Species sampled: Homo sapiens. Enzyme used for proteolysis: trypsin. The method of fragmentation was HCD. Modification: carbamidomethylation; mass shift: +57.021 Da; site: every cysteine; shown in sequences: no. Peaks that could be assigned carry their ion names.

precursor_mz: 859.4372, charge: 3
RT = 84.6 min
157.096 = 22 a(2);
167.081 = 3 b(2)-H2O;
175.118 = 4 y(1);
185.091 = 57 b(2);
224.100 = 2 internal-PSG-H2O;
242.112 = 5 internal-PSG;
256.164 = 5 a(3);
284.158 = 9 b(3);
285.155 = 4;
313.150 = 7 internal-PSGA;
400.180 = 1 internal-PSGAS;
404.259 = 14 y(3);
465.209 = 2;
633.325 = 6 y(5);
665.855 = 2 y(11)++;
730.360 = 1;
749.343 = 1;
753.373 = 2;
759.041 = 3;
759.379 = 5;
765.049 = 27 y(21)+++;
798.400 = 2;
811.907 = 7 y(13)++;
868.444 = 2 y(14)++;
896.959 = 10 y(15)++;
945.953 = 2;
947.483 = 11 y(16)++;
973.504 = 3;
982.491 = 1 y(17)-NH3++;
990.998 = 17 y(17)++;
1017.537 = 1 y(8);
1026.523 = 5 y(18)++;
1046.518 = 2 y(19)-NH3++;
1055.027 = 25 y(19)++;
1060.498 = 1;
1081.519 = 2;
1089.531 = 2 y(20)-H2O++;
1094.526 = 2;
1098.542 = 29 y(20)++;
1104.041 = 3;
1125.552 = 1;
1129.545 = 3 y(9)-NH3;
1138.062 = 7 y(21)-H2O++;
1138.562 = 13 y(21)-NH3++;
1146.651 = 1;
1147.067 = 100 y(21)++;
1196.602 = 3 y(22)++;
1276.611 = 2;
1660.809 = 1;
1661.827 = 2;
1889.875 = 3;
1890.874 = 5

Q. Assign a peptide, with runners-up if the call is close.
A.
  [Acetyl]-AAVPSGASTGIYEALELRDNDKTR: 99%